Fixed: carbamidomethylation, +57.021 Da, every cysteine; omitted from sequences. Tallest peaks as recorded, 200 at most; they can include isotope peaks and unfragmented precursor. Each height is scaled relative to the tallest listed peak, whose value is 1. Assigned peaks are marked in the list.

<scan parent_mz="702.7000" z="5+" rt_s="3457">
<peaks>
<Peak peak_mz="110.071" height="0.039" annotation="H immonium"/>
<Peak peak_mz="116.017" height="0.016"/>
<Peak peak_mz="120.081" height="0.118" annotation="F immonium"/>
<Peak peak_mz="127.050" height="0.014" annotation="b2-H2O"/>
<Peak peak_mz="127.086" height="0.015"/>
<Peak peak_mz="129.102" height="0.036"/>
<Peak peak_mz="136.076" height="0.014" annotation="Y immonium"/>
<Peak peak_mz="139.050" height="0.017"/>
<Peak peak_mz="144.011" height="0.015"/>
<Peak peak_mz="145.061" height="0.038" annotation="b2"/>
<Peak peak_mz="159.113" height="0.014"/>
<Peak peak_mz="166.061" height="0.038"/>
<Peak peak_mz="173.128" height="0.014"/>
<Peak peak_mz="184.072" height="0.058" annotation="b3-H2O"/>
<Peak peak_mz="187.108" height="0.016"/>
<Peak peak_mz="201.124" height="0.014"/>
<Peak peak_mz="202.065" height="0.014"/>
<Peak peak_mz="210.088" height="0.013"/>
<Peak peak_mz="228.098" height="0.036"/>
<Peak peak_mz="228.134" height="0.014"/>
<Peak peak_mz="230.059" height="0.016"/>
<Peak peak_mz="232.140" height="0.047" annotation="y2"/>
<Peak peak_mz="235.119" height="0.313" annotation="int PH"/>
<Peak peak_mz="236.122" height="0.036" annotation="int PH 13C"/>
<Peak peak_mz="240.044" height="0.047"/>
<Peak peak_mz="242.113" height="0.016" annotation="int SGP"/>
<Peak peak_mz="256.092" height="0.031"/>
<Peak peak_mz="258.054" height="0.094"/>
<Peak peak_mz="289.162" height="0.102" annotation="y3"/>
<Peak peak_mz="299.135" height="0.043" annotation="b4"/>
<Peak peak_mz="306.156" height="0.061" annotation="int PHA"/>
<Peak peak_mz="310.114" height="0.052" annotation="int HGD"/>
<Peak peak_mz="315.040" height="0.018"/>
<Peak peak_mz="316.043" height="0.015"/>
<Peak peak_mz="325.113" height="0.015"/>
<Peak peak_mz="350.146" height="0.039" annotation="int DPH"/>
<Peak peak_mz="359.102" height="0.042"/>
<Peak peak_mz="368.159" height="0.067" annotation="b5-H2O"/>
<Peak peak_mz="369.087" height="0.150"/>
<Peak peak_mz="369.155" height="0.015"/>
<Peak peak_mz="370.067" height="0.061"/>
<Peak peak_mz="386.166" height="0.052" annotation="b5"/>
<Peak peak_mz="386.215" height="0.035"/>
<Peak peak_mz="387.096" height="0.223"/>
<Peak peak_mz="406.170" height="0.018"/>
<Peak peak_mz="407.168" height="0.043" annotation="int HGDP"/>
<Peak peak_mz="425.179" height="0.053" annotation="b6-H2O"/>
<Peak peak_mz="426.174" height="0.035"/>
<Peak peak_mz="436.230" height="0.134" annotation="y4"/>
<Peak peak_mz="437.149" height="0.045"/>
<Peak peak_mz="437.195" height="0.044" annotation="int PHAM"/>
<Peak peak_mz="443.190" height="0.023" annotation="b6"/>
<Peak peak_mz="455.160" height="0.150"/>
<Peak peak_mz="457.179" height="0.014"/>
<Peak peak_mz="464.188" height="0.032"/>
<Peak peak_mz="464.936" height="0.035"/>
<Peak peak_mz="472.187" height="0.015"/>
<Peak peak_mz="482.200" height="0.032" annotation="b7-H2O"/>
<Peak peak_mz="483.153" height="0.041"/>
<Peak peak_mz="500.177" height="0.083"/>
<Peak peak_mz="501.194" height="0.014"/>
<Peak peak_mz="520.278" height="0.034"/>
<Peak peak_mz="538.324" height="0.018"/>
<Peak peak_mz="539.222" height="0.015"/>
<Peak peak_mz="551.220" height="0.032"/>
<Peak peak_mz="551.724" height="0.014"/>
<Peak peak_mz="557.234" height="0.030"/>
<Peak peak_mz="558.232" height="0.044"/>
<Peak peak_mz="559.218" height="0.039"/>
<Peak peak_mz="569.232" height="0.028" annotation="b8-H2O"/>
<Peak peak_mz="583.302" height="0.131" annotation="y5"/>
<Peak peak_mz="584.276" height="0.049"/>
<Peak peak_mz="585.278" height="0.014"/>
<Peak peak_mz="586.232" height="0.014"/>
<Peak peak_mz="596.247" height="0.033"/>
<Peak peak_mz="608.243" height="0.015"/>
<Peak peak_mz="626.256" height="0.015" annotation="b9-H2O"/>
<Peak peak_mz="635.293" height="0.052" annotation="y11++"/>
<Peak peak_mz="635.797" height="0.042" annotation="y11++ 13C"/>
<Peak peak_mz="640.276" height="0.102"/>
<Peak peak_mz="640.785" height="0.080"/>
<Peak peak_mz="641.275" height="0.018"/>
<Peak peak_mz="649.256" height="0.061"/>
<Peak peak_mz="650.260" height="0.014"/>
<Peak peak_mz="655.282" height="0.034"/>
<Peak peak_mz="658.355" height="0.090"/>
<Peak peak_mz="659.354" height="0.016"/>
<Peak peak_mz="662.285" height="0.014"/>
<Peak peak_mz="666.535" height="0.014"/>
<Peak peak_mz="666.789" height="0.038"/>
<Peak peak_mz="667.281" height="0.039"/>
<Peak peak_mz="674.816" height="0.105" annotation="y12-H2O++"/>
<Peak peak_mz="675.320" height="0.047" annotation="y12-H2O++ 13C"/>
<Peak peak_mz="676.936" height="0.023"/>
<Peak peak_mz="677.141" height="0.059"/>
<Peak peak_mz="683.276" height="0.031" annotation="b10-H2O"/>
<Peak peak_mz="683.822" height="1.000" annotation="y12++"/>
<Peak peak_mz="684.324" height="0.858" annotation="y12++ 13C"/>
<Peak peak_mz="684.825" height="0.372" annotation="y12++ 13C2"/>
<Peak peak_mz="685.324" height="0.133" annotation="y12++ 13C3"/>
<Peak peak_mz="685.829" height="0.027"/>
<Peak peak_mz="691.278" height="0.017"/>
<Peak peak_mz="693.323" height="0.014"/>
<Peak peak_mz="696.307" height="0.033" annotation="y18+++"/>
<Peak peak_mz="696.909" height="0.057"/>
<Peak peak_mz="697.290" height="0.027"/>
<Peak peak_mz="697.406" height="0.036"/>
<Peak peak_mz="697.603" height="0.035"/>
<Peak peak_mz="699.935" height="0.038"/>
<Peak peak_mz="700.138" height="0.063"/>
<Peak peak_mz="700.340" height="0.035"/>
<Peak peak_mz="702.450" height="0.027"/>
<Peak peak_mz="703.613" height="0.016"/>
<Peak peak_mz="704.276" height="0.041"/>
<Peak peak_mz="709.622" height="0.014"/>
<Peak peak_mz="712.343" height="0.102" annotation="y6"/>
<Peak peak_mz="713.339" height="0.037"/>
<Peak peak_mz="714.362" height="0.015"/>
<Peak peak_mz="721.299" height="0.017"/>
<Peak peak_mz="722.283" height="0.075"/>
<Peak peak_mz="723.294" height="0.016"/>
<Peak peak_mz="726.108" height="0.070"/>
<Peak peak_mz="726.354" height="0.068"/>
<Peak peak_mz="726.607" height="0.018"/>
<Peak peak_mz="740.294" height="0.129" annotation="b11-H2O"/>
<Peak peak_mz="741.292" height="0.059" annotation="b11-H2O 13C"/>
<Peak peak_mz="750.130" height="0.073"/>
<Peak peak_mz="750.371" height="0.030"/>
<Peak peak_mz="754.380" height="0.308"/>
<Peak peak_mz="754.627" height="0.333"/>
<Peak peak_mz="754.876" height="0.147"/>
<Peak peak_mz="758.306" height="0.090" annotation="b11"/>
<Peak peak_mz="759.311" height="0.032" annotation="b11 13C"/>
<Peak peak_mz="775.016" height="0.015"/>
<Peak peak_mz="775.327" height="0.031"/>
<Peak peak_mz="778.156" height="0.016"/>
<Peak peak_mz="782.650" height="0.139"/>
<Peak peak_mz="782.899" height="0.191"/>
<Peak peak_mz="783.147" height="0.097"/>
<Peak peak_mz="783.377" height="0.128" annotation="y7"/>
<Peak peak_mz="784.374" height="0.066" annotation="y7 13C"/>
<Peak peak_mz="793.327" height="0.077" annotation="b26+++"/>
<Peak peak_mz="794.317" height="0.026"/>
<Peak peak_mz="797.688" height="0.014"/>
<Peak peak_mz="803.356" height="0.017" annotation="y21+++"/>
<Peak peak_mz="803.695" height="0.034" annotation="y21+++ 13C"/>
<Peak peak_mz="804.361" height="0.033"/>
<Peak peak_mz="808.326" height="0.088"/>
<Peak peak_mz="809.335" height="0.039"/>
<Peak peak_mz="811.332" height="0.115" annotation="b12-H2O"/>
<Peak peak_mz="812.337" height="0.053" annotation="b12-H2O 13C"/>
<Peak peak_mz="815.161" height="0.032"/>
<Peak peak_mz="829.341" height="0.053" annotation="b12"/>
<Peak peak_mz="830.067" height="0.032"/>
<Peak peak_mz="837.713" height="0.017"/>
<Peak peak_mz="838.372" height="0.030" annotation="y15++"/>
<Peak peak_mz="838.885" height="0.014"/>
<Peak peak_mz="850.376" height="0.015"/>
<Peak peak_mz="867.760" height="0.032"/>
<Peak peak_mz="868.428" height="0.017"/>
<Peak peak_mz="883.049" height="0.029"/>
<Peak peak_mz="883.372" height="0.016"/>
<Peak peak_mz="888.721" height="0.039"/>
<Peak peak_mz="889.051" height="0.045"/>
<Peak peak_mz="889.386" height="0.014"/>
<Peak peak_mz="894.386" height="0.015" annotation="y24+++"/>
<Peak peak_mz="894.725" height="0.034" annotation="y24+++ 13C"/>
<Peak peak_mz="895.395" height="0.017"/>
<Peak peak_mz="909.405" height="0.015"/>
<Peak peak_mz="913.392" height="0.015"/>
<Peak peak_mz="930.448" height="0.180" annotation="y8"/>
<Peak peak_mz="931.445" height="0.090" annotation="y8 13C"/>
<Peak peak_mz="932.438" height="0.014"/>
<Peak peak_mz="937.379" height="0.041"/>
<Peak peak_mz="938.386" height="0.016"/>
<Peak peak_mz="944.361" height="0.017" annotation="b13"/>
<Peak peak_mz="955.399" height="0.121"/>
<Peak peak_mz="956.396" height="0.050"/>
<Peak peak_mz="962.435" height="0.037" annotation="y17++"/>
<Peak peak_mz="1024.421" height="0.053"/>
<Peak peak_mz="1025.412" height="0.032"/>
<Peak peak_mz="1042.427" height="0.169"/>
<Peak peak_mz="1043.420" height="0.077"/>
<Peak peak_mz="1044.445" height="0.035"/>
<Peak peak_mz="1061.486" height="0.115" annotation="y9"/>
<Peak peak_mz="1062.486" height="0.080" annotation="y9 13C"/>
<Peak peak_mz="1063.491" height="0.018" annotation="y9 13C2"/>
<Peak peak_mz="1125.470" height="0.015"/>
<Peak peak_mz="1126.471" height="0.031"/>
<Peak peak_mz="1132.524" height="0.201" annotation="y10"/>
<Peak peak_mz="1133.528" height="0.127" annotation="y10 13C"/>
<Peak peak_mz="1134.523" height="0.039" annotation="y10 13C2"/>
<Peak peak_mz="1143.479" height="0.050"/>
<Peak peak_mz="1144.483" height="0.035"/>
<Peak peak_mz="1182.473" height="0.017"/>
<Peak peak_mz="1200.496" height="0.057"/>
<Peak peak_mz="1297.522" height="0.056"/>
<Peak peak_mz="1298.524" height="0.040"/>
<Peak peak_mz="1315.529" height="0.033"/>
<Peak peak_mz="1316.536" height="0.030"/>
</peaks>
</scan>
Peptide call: GSGPSGGSGGGAN(deam)GTSFSYTFHGDPHAMFAEFFGGR
Posterior probability: 90%
Competing matches: GSGPSGGSGGGANGTSFSYTFHGDPHAMFAEFFGGR with an M+1 precursor - 10%
Calculated mass: 3508.4803 Da
Error: -4.8 ppm
Explained intensity: 50%
Bond coverage: 22 of 35
Protein: DnaJ homolog subfamily B member 1 (DNAJB1, P25685)
Residues: 74-109
Measured neutral mass: 3508.464 Da
Order not fixed by the main ion series: G1-S2, G3-P4, G7-G11, G14-T15, S16-S18, T20-F21, H22-D24, G35-R36

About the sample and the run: Organism of origin: Homo sapiens. Enzyme used for proteolysis: trypsin. Fragmented by HCD.